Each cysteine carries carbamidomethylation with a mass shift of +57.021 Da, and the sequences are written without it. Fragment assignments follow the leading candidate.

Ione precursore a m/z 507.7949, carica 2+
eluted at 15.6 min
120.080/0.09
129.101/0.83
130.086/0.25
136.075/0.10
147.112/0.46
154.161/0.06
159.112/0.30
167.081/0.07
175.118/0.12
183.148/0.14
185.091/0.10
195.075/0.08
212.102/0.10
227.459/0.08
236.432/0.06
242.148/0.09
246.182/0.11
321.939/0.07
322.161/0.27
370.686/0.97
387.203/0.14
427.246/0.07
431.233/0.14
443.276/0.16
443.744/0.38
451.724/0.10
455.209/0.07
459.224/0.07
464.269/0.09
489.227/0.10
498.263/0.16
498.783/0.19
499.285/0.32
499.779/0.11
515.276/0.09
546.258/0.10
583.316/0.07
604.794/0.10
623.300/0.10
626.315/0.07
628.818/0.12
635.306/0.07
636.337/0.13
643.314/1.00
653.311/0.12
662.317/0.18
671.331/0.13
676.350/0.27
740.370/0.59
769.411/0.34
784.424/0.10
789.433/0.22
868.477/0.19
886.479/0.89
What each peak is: 129.10 y1-18; 130.09 y1-17; 147.11 y1; 246.18 y2; 443.74 y8^2; 498.78 precursor-18^2; 499.29 precursor-17^2; 583.32 b5; 653.31 b6-17; 676.35 y6; 769.41 b7; 789.43 y7; 868.48 b8; 886.48 y8
Sequence: KPIDESVVK (prob. 0.99)
Molecular formula: C45H79N11O15
Theoretical neutral mass: 1013.5757 Da
Mass error: -0.5 ppm
Share of listed intensity explained: 41%
Bond coverage: 6 of 8
From protein: DNA polymerase (pola-1, C7IVS4)
Residues: 137-145
Order not shown by the fragments: D4-E5, S6-V7

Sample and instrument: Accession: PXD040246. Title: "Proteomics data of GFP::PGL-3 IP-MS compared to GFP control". Source organism: Caenorhabditis elegans. Experimental condition: material: embryos; treatment: heat stress (26 °C); extract: GFP-Trap immunoprecipitation. Digestion enzyme: trypsin. The peptide ions were fragmented by HCD; the mass spectrometer was Orbitrap Exploris 480.